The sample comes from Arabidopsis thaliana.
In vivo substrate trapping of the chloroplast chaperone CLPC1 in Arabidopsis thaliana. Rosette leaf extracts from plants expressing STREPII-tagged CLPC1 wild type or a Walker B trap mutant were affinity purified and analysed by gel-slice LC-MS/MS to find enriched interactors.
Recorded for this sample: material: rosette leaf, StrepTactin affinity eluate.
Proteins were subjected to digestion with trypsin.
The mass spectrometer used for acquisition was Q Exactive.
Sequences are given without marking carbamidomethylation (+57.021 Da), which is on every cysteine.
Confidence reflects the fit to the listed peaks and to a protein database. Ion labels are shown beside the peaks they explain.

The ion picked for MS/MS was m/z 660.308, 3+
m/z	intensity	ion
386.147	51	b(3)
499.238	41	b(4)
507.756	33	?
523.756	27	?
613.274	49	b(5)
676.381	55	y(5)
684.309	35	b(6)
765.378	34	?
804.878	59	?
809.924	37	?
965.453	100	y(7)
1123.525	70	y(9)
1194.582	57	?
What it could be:
1) [+27.9949]-GHYLNATAGTCEEMIKR	0.80
2) [+27.9949]-GHYLNATAGTCEEMLKR	0.10
Observed mass: 1977.902 Da